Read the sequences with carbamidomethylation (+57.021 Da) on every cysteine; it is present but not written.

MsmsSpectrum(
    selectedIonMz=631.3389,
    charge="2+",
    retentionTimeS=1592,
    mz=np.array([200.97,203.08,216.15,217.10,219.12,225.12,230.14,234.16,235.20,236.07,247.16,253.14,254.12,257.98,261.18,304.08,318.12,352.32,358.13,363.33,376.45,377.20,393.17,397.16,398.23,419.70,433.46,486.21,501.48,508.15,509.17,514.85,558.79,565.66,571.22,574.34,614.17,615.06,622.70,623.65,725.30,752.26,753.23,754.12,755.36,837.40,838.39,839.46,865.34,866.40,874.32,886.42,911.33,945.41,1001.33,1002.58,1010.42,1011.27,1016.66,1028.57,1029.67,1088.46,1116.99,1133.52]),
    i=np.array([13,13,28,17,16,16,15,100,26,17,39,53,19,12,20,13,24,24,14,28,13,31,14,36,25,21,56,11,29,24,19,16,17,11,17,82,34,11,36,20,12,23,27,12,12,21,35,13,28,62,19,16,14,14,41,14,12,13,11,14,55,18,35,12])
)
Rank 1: DHVRPFLYSK (very high)
Calculated monoisotopic mass: 1260.6615 Da; Precursor error: +1.4 ppm; Intensity explained: 29%; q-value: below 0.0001; From protein: Post-transcriptional regulator ComN (comN, O32049); Protein positions: 11-20; Protein's organism: Bacillus subtilis; Observed mass: 1260.663 Da
Assignments: 216.15 y2-H2O; 225.12 a2; 234.16 y2; 253.14 b2; 352.32 b3; 397.16 y3; 433.46 b7²⁺; 508.15 b4; 622.70 p-H2O²⁺; 752.26 b6; 865.34 b7; 1010.42 b8-H2O; 1028.57 b8

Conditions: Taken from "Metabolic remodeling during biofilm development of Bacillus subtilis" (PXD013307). Derived from Bacillus subtilis subsp. subtilis NCIB 3610 = ATCC 6051 = DSM 10. Sample details: strain: NCIB 3610; material: pellicle biofilm cells; time: 32 h. Proteolytic enzyme: trypsin. MS2 fragmentation method: HCD. Fragment tolerance: 0.5 m/z.